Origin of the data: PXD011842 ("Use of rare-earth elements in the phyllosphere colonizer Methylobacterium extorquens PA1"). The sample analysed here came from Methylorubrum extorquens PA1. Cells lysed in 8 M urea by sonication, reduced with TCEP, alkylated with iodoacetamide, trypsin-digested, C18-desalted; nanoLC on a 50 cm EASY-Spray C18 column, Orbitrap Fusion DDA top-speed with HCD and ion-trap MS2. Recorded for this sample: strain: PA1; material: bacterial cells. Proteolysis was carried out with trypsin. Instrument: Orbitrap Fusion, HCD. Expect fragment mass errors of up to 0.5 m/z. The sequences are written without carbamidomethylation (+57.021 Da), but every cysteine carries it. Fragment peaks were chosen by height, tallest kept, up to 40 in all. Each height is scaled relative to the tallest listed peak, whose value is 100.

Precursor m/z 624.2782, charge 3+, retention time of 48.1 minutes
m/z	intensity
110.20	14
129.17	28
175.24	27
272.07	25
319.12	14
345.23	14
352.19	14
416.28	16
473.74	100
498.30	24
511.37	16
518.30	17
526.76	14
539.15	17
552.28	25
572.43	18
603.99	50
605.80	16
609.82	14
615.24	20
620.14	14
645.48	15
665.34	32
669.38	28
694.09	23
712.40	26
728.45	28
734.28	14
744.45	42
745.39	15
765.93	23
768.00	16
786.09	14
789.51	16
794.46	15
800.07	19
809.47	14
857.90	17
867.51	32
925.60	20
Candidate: HYRDMQDMEFTIER
Probability: 0.99
Competing matches: none
Elemental formula: C79H119N23O26S2
Theoretical neutral mass: 1869.8138 Da
Precursor mass error: -0.6 ppm
Share of listed intensity explained: 41%
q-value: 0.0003
Measured neutral mass: 1869.813 Da
Peak labels: 473.74 b7²⁺; 603.99 b9²⁺; 665.34 y5; 867.51 y13²⁺; 175.24 y1; 925.60 y7; 572.43 b4; 518.30 y4; 416.28 b6²⁺; 794.46 y6; 786.09 y12²⁺; 110.20 imm H; 352.19 b5²⁺